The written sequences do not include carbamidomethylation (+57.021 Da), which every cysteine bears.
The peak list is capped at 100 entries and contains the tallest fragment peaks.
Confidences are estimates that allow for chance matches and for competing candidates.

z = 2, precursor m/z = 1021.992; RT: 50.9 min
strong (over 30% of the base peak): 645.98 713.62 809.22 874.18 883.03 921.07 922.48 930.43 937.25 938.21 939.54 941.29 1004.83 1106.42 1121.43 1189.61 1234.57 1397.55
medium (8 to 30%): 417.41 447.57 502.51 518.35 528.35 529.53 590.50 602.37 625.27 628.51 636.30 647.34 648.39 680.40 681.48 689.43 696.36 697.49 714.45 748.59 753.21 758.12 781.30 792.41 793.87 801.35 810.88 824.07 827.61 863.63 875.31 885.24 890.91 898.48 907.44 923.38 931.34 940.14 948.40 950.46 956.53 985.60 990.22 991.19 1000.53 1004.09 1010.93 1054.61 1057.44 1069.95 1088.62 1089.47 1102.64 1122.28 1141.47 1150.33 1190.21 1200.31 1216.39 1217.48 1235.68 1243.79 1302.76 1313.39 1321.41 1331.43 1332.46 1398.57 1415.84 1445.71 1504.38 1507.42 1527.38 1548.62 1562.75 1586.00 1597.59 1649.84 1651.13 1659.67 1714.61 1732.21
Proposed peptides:
#1 IADM(+15.99)AQYKPSPLNGFDLF - 0.90
PTMs: oxidation on M4
Molecular formula: C94H139N21O28S
Calculated monoisotopic mass: 2041.9819 Da
Share of listed intensity explained: 41%
Backbone bonds with an ion: 9 of 17
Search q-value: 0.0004
Organism: Anaerotignum neopropionicum
Fragment annotation:
b6	645.98
a7	781.30
b7	809.22
b16++	883.03
y8	922.48
y8 isotope	923.38
y16++ or b17-H2O++	930.43
b8	937.25
b8 isotope	938.21
b17++	939.54
y10	1106.42
b10	1121.43
b10 isotope	1122.28
y11	1234.57
y11 isotope	1235.68
b12	1331.43
b12 isotope	1332.46
y12	1397.55
y12 isotope	1398.57
b13	1445.71
b15	1649.84

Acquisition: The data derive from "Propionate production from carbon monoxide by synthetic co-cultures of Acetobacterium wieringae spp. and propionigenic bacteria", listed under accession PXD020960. Species listed for the study: Acetobacterium wieringae and Anaerotignum neopropionicum DSM 3847. Sample conditions: strain: Acetobacterium wieringae strain JM + Anaerotignum neopropionicum DSM 3847; material: cell pellet; treatment: carbon monoxide with 20 mM acetate; medium: basal medium with 1 mM formate, 0.1 g/L yeast extract, 20 mM acetate, CO/N2/CO2 (50:30:20) headspace; time: day 15; extract: SDS lysate, in-gel trypsin digest; fraction: gel slice 1. Enzyme: trypsin. Fragmentation by CID; spectra measured on LTQ Orbitrap. Fragment m/z values are accurate only to about 0.5.